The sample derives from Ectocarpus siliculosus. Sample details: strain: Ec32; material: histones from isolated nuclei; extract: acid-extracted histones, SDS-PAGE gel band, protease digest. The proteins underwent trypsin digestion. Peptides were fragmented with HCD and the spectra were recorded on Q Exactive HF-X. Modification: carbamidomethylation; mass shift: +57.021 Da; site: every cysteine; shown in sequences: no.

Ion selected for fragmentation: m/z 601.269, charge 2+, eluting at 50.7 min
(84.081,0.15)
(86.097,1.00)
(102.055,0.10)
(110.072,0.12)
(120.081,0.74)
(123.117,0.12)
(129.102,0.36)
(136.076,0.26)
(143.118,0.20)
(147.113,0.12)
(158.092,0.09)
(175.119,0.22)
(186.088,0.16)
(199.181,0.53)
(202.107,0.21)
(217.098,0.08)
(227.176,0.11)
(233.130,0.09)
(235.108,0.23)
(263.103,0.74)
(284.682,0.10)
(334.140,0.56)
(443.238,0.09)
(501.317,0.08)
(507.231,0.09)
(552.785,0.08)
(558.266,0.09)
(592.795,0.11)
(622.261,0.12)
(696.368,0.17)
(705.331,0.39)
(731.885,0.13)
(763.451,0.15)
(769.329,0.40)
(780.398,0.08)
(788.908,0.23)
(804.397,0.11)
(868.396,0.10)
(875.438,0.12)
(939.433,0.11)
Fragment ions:
175.119 → y1 +R
507.231 → y4 +M(ox)NA
622.261 → y5 +D
769.329 → y6 +F
868.396 → y7 +V
939.433 → y8 +A
263.103 → b2 +FD
334.140 → b3 +A
158.092 → y1-NH3
443.238 → y4-CH4SO
558.266 → y5-CH4SO
705.331 → y6-CH4SO
804.397 → y7-CH4SO
875.438 → y8-CH4SO
235.108 → a2
120.081 → imm. F
Proposed sequence: FDAVFDM(ox)NAR
Posterior probability: 99%
PTMs: oxidation on M7
Molecular formula: C52H76N14O17S
Calculated monoisotopic mass: 1200.5234 Da
Intensity explained: 47%
Protein: 38 kDa ribosome-associated protein (38, D8LDG3)
Organism: Ectocarpus siliculosus
Precursor neutral mass: 1200.523 Da
Residues whose order the peaks leave open: F1-D2, M7-A9